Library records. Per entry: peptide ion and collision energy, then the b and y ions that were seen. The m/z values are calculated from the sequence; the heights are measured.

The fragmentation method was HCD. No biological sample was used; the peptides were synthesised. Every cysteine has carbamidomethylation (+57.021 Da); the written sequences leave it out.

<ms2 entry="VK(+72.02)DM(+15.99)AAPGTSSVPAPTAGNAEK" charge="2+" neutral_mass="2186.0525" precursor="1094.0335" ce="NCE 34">
<m_z>1483.7388 1228.6168 955.4843 787.3945 704.3284 614.8120 589.2940 518.2569 415.2187 300.1918</m_z>
<rel_int>75 8 100 53 7 5 10 11 12 11</rel_int>
<label>"y16" "y13" "y10" "y8" "b6" "y13++" "y6" "y5" "b3" "b2"</label>
</ms2>

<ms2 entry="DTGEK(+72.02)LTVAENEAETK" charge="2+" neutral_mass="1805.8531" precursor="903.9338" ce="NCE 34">
<m_z>1404.7217 1204.6056 1091.5215 990.4738 891.4054 820.3683 716.3461 691.3257 603.2620 577.2828 448.2402 403.1460 377.2031 274.1034 248.1605 217.0819 147.1128</m_z>
<rel_int>16 54 100 43 71 18 12 18 21 11 19 15 5 7 15 9 9</rel_int>
<label>"y12" "y11" "y10" "y9" "y8" "y7" "b6" "y6" "b5" "y5" "y4" "b4" "y3" "b3" "y2" "b2" "y1"</label>
</ms2>

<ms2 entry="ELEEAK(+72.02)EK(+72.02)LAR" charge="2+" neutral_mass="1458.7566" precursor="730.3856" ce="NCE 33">
<m_z>1217.6372 1088.5946 959.5520 888.5149 772.3723 688.3988 572.2562 559.3562 501.2191 480.2797 444.7611 372.1765 359.2401 246.1561 243.1339 175.1190</m_z>
<rel_int>61 75 100 90 3 88 4 46 2 4 13 11 31 36 30 32</rel_int>
<label>"y9" "y8" "y7" "y6" "b6" "y5" "b5" "y4" "b4" "y7++" "y6++" "b3" "y3" "y2" "b2" "y1"</label>
</ms2>

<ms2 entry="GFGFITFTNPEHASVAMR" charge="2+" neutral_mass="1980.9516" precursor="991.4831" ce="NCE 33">
<m_z>1460.6951 1212.5790 1111.5312 997.4884 771.3930 262.1186 175.1190</m_z>
<rel_int>91 57 34 68 34 34 100</rel_int>
<label>"y13" "y11" "y10" "y9" "y7" "b3" "y1"</label>
</ms2>